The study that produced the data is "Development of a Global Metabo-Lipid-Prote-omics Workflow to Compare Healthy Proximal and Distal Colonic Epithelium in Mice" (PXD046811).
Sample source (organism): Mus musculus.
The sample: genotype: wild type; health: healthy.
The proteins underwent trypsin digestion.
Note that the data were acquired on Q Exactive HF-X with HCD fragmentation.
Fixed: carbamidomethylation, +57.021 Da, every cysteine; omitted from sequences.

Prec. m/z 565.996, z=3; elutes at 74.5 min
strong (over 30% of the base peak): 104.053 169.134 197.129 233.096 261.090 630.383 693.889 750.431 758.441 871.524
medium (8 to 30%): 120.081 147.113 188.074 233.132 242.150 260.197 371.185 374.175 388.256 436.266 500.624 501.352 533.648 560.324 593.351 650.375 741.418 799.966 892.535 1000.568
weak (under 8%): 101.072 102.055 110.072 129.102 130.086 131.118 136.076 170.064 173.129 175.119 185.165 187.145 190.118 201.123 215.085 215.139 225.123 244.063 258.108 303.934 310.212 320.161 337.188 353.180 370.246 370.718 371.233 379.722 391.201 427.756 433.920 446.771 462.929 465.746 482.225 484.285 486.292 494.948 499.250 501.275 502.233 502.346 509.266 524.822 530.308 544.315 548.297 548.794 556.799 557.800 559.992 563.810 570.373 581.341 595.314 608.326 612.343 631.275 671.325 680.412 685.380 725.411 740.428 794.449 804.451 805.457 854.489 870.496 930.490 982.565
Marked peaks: 175.119 y1 +R, 570.373 y5, 892.535 y8 +PPQ, 446.771 y8++, 524.822 y9++ +R, 593.351 y10++ +H, 650.375 y11++ +N, 693.889 y12++ +S, 462.929 y12+++, 750.431 y13++ +L, 500.624 y13+++, 799.966 y14++ +V, 533.648 y14+++, 197.129 b2 +PV, 310.212 b3 +L, 804.451 b7, 563.810 b10++ +PPQ, 685.380 y12-NH3++, 169.134 a2, 559.992 precursor-H2O+++, 560.324 precursor-NH3+++, 101.072 Imm-Q, 110.072 Imm-H
Peptide: PVLSNHRPPQPLKGR [99%]
Elemental formula: C75H126N26O19
Monoisotopic mass: 1694.9693 Da
Explained intensity: 36%
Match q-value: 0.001
Source protein: Carbonic anhydrase 1 (Ca1, P13634)
Residues: 241-255
Measured neutral mass: 1694.966 Da
Peptide ends: one end was not made by the enzyme